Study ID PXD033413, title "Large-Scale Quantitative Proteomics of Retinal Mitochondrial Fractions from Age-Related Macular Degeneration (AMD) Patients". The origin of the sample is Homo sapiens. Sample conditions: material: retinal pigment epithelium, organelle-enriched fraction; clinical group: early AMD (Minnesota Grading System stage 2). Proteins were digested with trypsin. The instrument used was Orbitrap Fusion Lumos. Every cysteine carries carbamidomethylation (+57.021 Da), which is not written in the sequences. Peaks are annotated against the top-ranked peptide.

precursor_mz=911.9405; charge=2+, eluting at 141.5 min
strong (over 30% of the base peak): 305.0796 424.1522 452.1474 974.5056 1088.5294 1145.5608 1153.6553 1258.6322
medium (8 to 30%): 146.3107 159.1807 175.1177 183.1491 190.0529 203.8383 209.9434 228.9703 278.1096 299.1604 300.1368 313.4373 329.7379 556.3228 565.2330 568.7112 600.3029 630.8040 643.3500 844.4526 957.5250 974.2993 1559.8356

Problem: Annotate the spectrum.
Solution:
y11	1145.5608
y9	974.5056
b3	452.1474
b2	305.0796
a3	424.1522
y12	1258.6322
y10	1088.5294
y5	556.3228
b1	190.0529
b4	565.2330
y1	175.1177
y6	643.3500

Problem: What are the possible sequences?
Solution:
1) [Acetyl]-M[Oxidation]DFLLGNPFSSPVGQR - 99%

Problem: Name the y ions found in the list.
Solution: y1, y5, y6, y9, y10, y11 and y12.

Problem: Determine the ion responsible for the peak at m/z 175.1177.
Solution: m/z 175.1177 corresponds to y1, i.e. the last residue (R), charge 1+.

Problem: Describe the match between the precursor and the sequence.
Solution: From the calculated m/z, 911.9433, an error of -3.0 ppm follows.